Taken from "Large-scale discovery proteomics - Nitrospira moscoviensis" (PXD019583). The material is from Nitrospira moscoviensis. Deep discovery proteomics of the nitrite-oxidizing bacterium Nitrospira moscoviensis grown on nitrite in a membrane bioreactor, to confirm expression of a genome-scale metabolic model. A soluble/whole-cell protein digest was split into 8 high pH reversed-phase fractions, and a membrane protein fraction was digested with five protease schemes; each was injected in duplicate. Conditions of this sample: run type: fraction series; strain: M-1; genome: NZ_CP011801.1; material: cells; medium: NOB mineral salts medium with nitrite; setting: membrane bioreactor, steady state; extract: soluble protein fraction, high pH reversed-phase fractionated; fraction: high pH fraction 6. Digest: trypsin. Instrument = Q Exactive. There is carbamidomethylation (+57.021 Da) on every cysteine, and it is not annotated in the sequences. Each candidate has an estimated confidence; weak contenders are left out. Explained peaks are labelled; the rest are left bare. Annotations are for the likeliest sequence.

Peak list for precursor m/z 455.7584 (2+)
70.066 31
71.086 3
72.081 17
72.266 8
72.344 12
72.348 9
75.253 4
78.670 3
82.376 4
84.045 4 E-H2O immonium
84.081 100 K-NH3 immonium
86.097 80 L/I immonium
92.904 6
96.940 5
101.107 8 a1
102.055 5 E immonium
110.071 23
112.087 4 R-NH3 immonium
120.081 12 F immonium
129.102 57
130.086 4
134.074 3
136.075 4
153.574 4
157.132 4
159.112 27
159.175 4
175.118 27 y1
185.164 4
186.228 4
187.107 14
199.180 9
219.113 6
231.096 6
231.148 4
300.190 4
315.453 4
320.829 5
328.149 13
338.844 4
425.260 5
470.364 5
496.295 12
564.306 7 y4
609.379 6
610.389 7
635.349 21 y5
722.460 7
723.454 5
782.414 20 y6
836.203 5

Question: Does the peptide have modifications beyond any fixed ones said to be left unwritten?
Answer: No, none.

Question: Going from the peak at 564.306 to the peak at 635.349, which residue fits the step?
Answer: Here the gap is 71.043, a match for alanine (A) with its residue mass of 71.037.

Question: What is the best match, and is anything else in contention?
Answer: KFAFIER, 98%

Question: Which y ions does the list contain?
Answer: y1, y4, y5 and y6.

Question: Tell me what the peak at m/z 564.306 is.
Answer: The ion y4 accounts for m/z 564.306: the last 4 residues (FIER), charge 1+.